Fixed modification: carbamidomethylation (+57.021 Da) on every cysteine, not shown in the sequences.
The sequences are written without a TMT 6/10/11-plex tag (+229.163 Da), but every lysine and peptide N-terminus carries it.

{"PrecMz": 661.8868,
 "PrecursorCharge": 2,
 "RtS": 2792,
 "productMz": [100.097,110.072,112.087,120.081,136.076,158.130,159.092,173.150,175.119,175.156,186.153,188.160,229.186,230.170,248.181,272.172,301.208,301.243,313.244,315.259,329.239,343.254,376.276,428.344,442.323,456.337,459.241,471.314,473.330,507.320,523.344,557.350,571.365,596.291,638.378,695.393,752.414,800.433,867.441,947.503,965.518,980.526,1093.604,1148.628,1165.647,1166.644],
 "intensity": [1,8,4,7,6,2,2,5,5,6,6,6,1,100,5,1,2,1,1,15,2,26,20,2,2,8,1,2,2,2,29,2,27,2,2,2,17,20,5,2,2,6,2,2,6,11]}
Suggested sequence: LLDGGDFK
Reliability: very high
Close rivals: none found
PTMs: only the fixed ones
Precursor mass error: -4.3 ppm
Matched intensity: 74%
Backbone bonds with an ion: 6 of 7
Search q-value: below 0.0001
Observed mass: 1321.759 Da
Peak assignments: 376.276 y1, 523.344 y2, 695.393 y4, 752.414 y5, 867.441 y6, 980.526 y7, 343.254 b1, 456.337 b2, 571.365 b3, 800.433 b6, 947.503 b7, 315.259 a1, 428.344 a2, 120.081 immonium F, 230.170 whole tag

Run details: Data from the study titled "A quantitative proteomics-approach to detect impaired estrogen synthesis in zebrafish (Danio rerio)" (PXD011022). The biological material was derived from Danio rerio. The enzyme used for digestion was trypsin. Tandem mass spectra were obtained on Q Exactive.